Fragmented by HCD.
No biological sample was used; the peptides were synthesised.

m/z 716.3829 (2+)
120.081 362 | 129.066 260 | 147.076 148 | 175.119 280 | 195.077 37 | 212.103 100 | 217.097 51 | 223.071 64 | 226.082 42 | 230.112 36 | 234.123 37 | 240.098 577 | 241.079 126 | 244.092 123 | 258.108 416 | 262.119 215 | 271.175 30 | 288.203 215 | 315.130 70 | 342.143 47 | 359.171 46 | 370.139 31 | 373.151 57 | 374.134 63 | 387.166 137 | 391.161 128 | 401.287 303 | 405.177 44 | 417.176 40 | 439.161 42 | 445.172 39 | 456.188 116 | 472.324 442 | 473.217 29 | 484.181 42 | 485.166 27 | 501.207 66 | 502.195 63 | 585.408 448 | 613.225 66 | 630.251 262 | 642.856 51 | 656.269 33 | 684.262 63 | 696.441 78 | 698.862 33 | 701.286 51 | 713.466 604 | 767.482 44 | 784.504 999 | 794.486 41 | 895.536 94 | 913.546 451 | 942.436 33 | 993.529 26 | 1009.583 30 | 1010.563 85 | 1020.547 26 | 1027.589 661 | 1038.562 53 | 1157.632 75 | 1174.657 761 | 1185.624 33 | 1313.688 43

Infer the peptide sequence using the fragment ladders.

Taking the precursor at m/z 716.3829 with its charge of 2+, we get a neutral mass of 1430.751 Da.

From the C-terminus, the y series, with water plus one proton (19.018) as its origin:
y1 175.119: +156.101 = R
y2 288.203: +113.084 = L/I
y3 401.287: +113.084 = L/I
y4 472.324: +71.037 = A
y5 585.408: +113.084 = L/I
y6 713.466: +128.058 = Q
y7 784.504: +71.038 = A
y8 913.546: +129.042 = E
y9 1027.589: +114.043 = N
y10 1174.657: +147.068 = F
Gap between the last y ion and the whole peptide (MH+): 257.10 = maybe A + W, or C(+57.02) + P, or E + Q; order not shown

b ladder (N-terminus first), start = proton (1.007):
b2 258.108: +257.101 = maybe A + W, or C(+57.02) + P, or E + Q; order not shown
b3 405.177: +147.069 = F

Combined: [gap 257.101]FNEAQLALLR. These steps give only the mass of each gap. I and L are not distinguished.

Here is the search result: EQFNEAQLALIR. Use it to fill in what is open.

257.101 = EQ (calculated 257.101)
The whole peptide comes to 1430.752 Da, against 1430.751 measured.

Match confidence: 0.99
Fragment ions: 120.081 [F immonium]; 175.119 [y(1)]; 226.082 [int. NE-H2O]; 230.112 [a(2)]; 234.123 [int. FN-CO]; 240.098 [b(2)-H2O]; 241.079 [b(2)-NH3]; 244.092 [int. NE]; 258.108 [b(2)]; 262.119 [int. FN]; 271.175 [y(2)-NH3]; 288.203 [y(2)]; 315.130 [int. NEA]; 373.151 [int. FNE-H2O]; 387.166 [b(3)-H2O]; 391.161 [int. FNE]; 401.287 [y(3)]; 405.177 [b(3)]; 472.324 [y(4)]; 501.207 [b(4)-H2O]; 502.195 [b(4)-NH3]; 585.408 [y(5)]; 630.251 [b(5)-H2O]; 642.856 [y(11)-H2O++]; 696.441 [y(6)-NH3]; 701.286 [b(6)-H2O]; 713.466 [y(6)]; 767.482 [y(7)-NH3]; 784.504 [y(7)]; 895.536 [y(8)-H2O]; 913.546 [y(8)]; 942.436 [b(8)-H2O]; 1009.583 [y(9)-H2O]; 1010.563 [y(9)-NH3]; 1027.589 [y(9)]; 1157.632 [y(10)-NH3]; 1174.657 [y(10)]